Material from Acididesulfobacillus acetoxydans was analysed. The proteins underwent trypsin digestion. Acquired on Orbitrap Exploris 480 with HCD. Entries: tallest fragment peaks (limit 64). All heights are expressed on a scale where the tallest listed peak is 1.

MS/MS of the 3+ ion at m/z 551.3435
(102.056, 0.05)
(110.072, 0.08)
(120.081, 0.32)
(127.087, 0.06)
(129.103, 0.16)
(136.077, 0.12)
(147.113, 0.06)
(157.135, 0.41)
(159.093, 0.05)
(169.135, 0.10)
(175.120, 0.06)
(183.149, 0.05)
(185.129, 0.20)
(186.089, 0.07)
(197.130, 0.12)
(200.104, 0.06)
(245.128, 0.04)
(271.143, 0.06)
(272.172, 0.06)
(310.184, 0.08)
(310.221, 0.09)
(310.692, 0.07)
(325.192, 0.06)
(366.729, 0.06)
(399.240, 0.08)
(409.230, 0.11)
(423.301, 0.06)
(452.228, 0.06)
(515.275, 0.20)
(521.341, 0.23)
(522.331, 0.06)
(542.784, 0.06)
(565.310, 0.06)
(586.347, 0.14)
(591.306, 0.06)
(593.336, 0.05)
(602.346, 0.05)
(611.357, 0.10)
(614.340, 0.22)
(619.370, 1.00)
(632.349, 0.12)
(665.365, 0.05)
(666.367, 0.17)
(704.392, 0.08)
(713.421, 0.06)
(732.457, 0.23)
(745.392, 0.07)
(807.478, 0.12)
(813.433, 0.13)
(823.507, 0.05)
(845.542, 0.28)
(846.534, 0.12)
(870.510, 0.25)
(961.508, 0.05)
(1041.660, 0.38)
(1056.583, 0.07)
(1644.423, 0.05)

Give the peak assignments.
* 110.072 = immonium H
* 157.135 = a(2)
* 169.135 = internal-PV-CO
* 175.120 = y(1)
* 185.129 = b(2)
* 186.089 = internal-GQ
* 197.130 = internal-PV
* 200.104 = internal-QA
* 272.172 = y(2)
* 310.184 = y(5)²⁺
* 366.729 = y(6)²⁺
* 409.230 = y(3)
* 423.301 = internal-IPVI
* 521.341 = y(9)²⁺
* 593.336 = b(7)-H2O
* 602.346 = y(5)-NH3
* 611.357 = b(7)
* 619.370 = y(5)
* 732.457 = y(6)
* 807.478 = b(9)
* 845.542 = y(7)
* 1041.660 = y(9)

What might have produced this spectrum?
  ALGQAGIPVILPLHPR, probability 99%

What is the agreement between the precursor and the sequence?
Expected m/z 551.3384; deviation +9.3 ppm.

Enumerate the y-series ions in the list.
y1, y2, y3, y5, y6, y7 and y9.

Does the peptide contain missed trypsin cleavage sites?
The peptide contains none.

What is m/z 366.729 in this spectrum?
Identity of m/z 366.729: y(6)²⁺ - the last 6 residues (LPLHPR), charge 2+.